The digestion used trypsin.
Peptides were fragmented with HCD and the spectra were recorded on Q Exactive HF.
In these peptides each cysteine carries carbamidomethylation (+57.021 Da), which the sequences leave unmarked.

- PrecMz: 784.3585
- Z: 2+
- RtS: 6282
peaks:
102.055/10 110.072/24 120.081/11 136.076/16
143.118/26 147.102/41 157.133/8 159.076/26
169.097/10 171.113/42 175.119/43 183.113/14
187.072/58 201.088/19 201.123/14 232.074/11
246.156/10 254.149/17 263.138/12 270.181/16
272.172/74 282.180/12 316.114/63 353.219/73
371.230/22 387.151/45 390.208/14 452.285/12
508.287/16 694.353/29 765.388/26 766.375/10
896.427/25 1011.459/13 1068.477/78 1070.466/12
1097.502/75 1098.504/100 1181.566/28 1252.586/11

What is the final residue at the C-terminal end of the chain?
Residue: arginine (R).

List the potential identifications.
{"DAEALGDMAGEYVAR": "99%"}

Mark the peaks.
175.12 (y1) | 246.16 (y2) | 508.29 (y4) | 694.35 (y6) | 765.39 (y7) | 896.43 (y8) | 1011.46 (y9) | 1068.48 (y10) | 1181.57 (y11) | 187.07 (b2) | 316.11 (b3) | 387.15 (b4) | 159.08 (a2) | 143.12 (int. LG-CO) | 171.11 (int. LG) | 201.09 (int. AE) | 263.14 (int. YV) | 102.06 (imm E) | 136.08 (imm Y)

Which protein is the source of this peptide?
Centrosomal protein of 104 kDa (CHLRE_10g431150v5, A0A2K3D9W0), residues 454 to 468.

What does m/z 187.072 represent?
m/z 187.072 = b2; the first 2 residues (DA), charge 1+.

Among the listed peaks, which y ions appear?
y1, y2, y4, y6, y7, y8, y9, y10 and y11.